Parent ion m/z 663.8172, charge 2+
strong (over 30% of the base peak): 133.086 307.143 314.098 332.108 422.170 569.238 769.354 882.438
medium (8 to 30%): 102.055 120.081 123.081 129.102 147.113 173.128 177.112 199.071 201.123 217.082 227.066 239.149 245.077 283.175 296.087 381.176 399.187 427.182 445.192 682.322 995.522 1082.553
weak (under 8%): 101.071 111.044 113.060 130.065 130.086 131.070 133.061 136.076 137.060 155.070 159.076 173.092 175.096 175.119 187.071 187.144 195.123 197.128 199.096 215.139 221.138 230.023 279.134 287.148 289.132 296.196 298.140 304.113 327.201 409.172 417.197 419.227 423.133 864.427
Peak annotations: y1 147.113, y2 307.143, y3 422.170, y4 569.238, y5 682.322, y6 769.354, y7 882.438, y8 995.522, y9 1082.553, b2 245.077, b3 332.108, b4 445.192, y1-H2O 129.102, y1-NH3 130.086, y2-H2O 289.132, y7-H2O 864.427, b2-H2O 227.066, b3-H2O 314.098, b4-H2O 427.182, a1 102.055, a2 217.082, a3 304.113, a4 417.197, int(SI-CO) 173.128, int(SI) 201.123, int(FDC(cam)) 423.133, immonium F 120.081
Potential peptides:
  (ac)-SDSIISIFDC(cam)K [0.90]
Molecular formula: C57H91N13O21S
Calculated monoisotopic mass: 1325.6173 Da
Error: +1.9 ppm
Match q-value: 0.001
Order not shown by the fragments: S1-D2

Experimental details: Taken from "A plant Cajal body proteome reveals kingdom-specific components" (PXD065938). The sample material stems from Nicotiana benthamiana. The sample: material: leaf; extract: streptavidin-enriched biotinylated proteins; treatment: biotin labelling; method: Q Exactive HF, top7; pooled peak list. The proteins were cleaved with trypsin. These are deconvoluted peaks, so an ion of higher charge, the precursor included, can appear at its 1+ m/z.